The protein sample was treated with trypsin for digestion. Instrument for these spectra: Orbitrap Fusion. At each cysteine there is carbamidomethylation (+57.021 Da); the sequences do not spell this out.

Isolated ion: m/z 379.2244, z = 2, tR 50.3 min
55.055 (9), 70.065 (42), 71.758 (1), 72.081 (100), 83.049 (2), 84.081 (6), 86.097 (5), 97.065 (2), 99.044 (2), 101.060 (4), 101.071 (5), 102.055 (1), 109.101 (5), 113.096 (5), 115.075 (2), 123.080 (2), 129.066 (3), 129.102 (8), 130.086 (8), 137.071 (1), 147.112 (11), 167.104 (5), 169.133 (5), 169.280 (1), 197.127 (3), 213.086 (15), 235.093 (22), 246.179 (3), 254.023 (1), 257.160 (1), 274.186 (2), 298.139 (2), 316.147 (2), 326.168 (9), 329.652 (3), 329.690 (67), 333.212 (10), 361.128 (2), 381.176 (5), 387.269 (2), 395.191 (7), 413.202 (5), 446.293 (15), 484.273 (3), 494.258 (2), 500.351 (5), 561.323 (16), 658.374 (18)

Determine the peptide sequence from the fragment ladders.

In neutral form, the 2+ precursor at m/z 379.2244 has a mass of 756.434 Da.

Take water plus a proton (19.018) as the start and read the y series from the C-terminus:
y1 147.112: +128.094 = K
y2 246.179: +99.067 = V
y3 333.212: +87.033 = S
y4 446.293: +113.081 = L/I
y5 561.323: +115.030 = D
y6 658.374: +97.051 = P
Remaining mass between the last y ion and MH+: 99.07 = V

Spectrum assigned to VPDISVK (calc. 756.438 Da). The mass differences alone cannot distinguish L from I.

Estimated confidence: 0.99
Peak identities: {"70.065": "immonium P", "72.081": "immonium V", "84.081": "immonium K-17", "86.097": "immonium L/I", "129.102": "y1-18", "130.086": "y1-17", "147.112": "y1", "169.133": "a2", "197.127": "b2", "213.086": "int. PD", "246.179": "y2", "298.139": "int. DIS-18", "316.147": "int. DIS", "326.168": "int. PDI", "329.690": "y6^2", "333.212": "y3", "413.202": "int. PDIS", "446.293": "y4", "494.258": "b5-18", "561.323": "y5", "658.374": "y6"}